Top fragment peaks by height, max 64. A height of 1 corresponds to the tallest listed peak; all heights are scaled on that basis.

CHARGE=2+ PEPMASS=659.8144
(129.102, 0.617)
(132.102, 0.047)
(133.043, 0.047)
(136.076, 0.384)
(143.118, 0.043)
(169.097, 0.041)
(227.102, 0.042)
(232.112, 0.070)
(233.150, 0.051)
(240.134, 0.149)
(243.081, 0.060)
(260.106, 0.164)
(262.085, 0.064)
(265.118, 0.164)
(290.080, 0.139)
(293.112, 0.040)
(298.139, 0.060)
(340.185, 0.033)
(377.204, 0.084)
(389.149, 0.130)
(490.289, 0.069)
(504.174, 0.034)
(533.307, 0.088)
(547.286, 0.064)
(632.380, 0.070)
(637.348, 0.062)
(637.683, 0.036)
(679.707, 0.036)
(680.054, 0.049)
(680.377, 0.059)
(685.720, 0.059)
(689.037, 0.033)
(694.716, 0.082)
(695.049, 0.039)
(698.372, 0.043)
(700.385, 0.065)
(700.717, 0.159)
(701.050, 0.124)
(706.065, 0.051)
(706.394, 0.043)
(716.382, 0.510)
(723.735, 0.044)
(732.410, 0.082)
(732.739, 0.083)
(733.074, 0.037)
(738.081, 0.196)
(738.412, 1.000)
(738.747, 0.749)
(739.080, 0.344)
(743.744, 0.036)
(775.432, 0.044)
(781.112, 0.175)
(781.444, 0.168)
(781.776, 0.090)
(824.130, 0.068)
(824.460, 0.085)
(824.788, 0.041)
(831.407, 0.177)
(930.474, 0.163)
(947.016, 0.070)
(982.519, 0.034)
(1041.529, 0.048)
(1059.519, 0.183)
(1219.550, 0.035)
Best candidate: VC(cam)EVDPELTEK
Certainty: 99%
Mods: carbamidomethylation on C2
Calculated mass: 1317.6122 Da
Precursor mass error: +1.5 ppm
Bonds covered: 7 of 10
Protein match: Glia maturation factor gamma (GMFG, O60234)
Position in protein: 7-17
Organism: Homo sapiens
Precursor neutral mass: 1317.614 Da
Specificity: one end was not made by the enzyme
Residues the ladder does not order: P6-E7, T9-K11
Assignments: y1-H2O at 129.102 | y6 at 716.382 | y9 at 1059.519 | y7 at 831.407 | b2 at 260.106 | y8 at 930.474 | b3 at 389.149 | y3 at 377.204 | a2 at 232.112 | y4 at 490.289 | Imm-C(cam) at 133.043 | y6-H2O at 698.372 | y10 at 1219.550 | int C(cam)EVD at 504.174 | int PEL at 340.185

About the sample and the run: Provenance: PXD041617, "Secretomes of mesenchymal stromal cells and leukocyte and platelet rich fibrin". The sample analysed here came from Homo sapiens. Experimental condition: material: L-PRF conditioned medium; extract: conditioned medium, 3 kDa ultrafiltration. Digested with trypsin. Spectra were recorded on LTQ Orbitrap Elite using HCD fragmentation.